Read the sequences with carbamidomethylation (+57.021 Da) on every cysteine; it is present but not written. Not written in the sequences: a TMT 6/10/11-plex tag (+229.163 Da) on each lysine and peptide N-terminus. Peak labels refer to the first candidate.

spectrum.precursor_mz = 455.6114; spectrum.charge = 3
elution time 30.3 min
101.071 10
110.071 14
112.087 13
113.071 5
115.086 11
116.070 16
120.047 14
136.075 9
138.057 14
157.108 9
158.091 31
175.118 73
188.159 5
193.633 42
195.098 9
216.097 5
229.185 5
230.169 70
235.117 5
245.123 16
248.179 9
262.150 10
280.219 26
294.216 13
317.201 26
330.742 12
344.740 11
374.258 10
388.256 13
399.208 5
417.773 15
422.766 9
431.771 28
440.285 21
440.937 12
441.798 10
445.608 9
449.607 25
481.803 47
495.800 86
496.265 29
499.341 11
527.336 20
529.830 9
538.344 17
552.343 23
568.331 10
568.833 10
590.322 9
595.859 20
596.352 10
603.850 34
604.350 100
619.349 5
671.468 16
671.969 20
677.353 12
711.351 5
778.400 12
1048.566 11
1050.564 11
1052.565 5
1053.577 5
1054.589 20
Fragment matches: y1 +R 175.118, y2 +S 262.150, y5 +SQL 590.322, y6 +S 677.353, y7 +T 778.400, b1^2+ +K 294.216, b2^2+ +T 344.740, b3^2+ +S 388.256, b4^2+ +S 431.771, b5^2+ +Q 495.800, b6^2+ +L 552.343, b7^2+ +S 595.859, y1-H2O 157.108, y1-NH3 158.091, y2-NH3 245.123, b4-H2O^2+ 422.766, precursor-H2O^3+ 449.607, imm Q 101.071, imm R-NH3 112.087, intact tag 230.169
Putative peptide: KTSSQLSR
Certainty: 99%
Competing matches: none found
Theoretical neutral mass: 1363.8189 Da
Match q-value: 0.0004
Protein: Transcription initiation factor TFIID subunit 1 (Taf1, Q80UV9)
Position in protein: 1133-1140
Taxon: Mus musculus
Observed mass: 1363.812 Da

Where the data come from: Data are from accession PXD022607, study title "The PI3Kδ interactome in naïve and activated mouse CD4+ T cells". The biological source of the sample is Mus musculus. Sample conditions: material: CD4+ T cell blasts; extract: streptavidin affinity purification; mixed: p110δ-AviTag vs control pull-down, unstimulated vs TCR-stimulated. Digestion: trypsin. Note that the data were acquired on Q Exactive Plus with HCD fragmentation.